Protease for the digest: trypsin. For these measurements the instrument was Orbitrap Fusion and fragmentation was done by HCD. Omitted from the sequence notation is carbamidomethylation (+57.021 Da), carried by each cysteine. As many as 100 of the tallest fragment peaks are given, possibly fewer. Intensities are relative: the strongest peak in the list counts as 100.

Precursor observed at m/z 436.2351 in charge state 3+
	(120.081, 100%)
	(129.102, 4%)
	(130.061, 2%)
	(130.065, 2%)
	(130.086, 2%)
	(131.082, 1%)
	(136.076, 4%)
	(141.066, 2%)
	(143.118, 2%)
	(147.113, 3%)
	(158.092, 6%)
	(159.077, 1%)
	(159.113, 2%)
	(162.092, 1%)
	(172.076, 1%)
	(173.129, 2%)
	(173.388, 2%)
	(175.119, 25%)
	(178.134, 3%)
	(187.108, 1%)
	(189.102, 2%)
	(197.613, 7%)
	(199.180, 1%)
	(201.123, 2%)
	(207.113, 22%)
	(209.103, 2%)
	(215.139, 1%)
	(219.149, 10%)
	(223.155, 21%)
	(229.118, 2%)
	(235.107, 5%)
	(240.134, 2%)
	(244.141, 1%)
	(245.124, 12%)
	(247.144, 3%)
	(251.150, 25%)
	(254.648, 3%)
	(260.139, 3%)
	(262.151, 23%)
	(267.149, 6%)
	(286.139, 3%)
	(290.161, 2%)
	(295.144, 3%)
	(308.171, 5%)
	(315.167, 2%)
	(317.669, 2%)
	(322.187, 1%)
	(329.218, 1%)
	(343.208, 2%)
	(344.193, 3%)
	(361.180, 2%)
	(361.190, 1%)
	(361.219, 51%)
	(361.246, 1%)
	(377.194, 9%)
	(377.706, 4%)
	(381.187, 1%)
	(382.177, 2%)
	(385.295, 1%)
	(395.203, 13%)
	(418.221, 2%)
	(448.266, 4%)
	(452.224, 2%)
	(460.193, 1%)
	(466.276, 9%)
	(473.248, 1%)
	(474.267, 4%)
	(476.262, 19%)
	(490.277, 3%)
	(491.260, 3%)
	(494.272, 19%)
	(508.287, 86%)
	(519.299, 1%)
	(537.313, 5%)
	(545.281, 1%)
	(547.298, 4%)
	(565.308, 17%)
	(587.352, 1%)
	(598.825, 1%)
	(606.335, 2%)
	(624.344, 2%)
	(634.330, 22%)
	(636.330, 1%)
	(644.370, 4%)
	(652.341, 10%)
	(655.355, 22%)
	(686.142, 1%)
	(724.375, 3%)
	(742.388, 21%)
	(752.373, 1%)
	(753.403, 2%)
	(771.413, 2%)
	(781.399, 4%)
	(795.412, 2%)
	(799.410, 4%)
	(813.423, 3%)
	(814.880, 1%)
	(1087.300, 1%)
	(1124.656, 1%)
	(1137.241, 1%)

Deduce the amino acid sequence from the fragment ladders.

With m/z 436.2351 and charge 3+, the precursor has a neutral mass of 1305.683 Da.

y ladder (C-terminus first), start = water + proton (19.018):
y1 175.119: +156.101 = R
y2 262.151: +87.032 = S
y3 361.219: +99.068 = V
y4 508.287: +147.068 = F
y5 655.355: +147.068 = F
y6 742.388: +87.033 = S
y7 813.423: +71.035 = A
Subtracting the last y ion from MH+: 493.27 = unidentified residues

Reading from the N-terminal end, the b series starts at a proton (1.007):
b2 251.150: +250.143 = a gap consistent with H + L/I
b3 308.171: +57.021 = G
b4 395.203: +87.032 = S
b5 494.272: +99.069 = V
b6 565.308: +71.036 = A
b7 652.341: +87.033 = S
b8 799.410: +147.069 = F

Sequence with mass gaps: <250.143>GSVASFFVSR.

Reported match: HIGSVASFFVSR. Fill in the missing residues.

HI weighs 250.143, for the gap of 250.143.
Peptide mass: 1305.683 Da (calculated).

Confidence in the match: 0.99
Peak labels:
120.081 Imm-F
131.082 int. AS-CO
141.066 int. AS-H2O
158.092 y1-NH3
159.077 int. AS
159.113 int. SV-CO
175.119 y1
187.108 int. SV
189.102 b4-H2O(2+)
207.113 int. SF-CO
219.149 int. FV-CO
223.155 a2
235.107 int. SF
244.141 y2-H2O
245.124 y2-NH3
247.144 int. FV
251.150 b2
254.648 y4(2+)
262.151 y2
267.149 int. FF-CO
290.161 b3-H2O
295.144 int. FF
308.171 b3
315.167 int. GSVA
317.669 b7-H2O(2+)
343.208 y3-H2O
344.193 y3-NH3
361.219 y3
377.194 b4-H2O
382.177 int. SFF
395.203 b4
466.276 a5
476.262 b5-H2O
490.277 y4-H2O
491.260 y4-NH3
494.272 b5
508.287 y4
537.313 a6
547.298 b6-H2O
565.308 b6
624.344 a7
634.330 b7-H2O
652.341 b7
655.355 y5
724.375 y6-H2O
742.388 y6
771.413 a8
781.399 b8-H2O
795.412 y7-H2O
799.410 b8
813.423 y7